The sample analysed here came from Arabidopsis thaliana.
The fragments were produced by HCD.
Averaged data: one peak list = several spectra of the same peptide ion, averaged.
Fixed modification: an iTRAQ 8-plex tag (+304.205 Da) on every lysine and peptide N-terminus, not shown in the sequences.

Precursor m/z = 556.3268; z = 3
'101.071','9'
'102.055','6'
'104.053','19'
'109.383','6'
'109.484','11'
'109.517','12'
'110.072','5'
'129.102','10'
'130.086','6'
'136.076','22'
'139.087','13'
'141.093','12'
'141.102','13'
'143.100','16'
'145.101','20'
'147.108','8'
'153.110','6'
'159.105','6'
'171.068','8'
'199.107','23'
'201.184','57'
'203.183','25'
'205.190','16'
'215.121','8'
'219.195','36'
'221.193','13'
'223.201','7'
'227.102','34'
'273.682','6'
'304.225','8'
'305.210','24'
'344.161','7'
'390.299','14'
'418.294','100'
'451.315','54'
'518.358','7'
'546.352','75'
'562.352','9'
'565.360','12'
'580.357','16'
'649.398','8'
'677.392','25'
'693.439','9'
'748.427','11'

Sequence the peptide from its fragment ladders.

Precursor neutral mass is 1665.959 Da (m/z 556.3268, charge state 3+).

The y ladder begins at 19.018 (water plus a proton) and is read from the C-terminus:
y1 451.315: +432.297 = K(+304.21)
y2 580.357: +129.042 = E
y3 693.439: +113.082 = L/I
The whole peptide (MH+) lies 973.53 above the last y ion, matching an open gap

b fragments, read from the N-terminus, starting with one proton (1.007):
b1 418.294: +417.287 = L/I with the terminal +304.21
b2 546.352: +128.058 = Q
b3 677.392: +131.040 = M
b4 748.427: +71.035 = A

From b 748.427, y 693.439 and the neutral mass: 226.11 = a gap, perhaps E + P

Result: LQMA[226.11 Da]LEK, incomplete where a mass is shown. Read L as L or I.

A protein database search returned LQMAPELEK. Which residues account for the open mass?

226.11 Da is PE, whose residues add up to 226.095.
Total: 1665.959 Da calculated, 1665.959 Da from the precursor.

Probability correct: 0.99
Fragment ions: {"418.29": "b(1)", "546.35": "b(2)", "451.32": "y(1)", "227.10": "internal PE", "677.39": "b(3)", "305.21": "tag ion", "199.11": "internal PE-CO", "104.05": "immonium M", "580.36": "y(2)", "390.30": "a(1)", "748.43": "b(4)", "693.44": "y(3)", "562.35": "y(2)-H2O", "101.07": "immonium Q", "649.40": "a(3)", "518.36": "a(2)", "102.06": "immonium E"}